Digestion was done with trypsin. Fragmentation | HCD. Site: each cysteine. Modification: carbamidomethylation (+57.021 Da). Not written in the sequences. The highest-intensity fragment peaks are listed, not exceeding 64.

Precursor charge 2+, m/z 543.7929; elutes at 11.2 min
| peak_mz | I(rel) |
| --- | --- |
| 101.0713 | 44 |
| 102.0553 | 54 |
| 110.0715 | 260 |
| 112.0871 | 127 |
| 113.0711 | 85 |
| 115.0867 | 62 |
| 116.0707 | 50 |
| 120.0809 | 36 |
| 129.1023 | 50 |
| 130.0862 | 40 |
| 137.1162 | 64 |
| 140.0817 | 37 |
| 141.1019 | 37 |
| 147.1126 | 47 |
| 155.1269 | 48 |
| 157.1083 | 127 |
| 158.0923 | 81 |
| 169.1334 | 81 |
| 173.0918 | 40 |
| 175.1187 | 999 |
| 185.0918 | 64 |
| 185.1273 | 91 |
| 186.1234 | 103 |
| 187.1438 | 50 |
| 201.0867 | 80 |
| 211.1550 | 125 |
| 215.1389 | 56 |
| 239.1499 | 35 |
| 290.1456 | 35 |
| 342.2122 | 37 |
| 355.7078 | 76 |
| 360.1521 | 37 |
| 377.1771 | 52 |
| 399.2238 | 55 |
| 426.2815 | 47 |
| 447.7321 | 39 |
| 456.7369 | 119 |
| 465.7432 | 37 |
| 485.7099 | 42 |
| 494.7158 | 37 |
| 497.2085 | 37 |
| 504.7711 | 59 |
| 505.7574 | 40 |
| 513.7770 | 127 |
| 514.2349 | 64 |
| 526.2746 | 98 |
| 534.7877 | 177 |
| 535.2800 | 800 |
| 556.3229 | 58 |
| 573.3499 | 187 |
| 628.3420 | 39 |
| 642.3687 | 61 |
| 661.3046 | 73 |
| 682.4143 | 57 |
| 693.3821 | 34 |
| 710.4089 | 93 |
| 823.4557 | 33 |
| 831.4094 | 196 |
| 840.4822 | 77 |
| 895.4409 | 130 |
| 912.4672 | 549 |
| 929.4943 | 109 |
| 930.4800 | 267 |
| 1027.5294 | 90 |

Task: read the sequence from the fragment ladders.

The precursor has m/z 543.7929 and charge 2+, which gives a neutral mass of 1085.571 Da.

y series (read from the C-terminus; start 19.018, water plus a proton):
y1 175.1187: +156.1009 = R
y2 290.1456: +115.0269 = D
y3 377.1771: +87.0315 = S
y4 514.2349: +137.0578 = H
y5 661.3046: +147.0697 = F
y7 831.4094: +170.1048 = a gap, perhaps A + V, or G + L/I
y8 930.4800: +99.0706 = V
MH+ - last y ion: 156.10 = R

Start at 1.007 (a proton) and follow the b series from the N-terminus:
b 426.2815: +425.2742 = a gap (residues unknown)
b 573.3499: +147.0684 = F
b 710.4089: +137.0590 = H
b 912.4672: +202.0583 = a gap, perhaps A + M, or D + S
How far from the last b ion to MH+ minus water? 156.10 = R

These steps get as far as RV(170.1048 Da)FHSDR, leaving the gaps open.

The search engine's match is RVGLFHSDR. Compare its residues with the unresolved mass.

The gap of 170.1048 is GL, calculated 170.106.
Calculated mass 1085.573 Da; observed 1085.571 Da.

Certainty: 0.99
Peak assignments: y1 +R (175.1187), y2 +D (290.1456), y3 +S (377.1771), y4 +H (514.2349), y5 +F (661.3046), y7 +GL (831.4094), y8 +V (930.4800), y8^2+ (465.7432), b4 (426.2815), b5 +F (573.3499), b6 +H (710.4089), b6^2+ (355.7078), b7^2+ +S (399.2238), b8 +D (912.4672), b8^2+ (456.7369), y1-H2O (157.1083), y1-NH3 (158.0923), y3-NH3 (360.1521), y4-NH3 (497.2085), b2-NH3 (239.1499), b5-NH3 (556.3229), b6-NH3 (693.3821), b8-NH3 (895.4409), b8-H2O^2+ (447.7321), a6 (682.4143), parent-H2O^2+ (534.7877), parent-NH3^2+ (535.2800), Imm-H (110.0715), Imm-R-NH3 (112.0871), Imm-F (120.0809)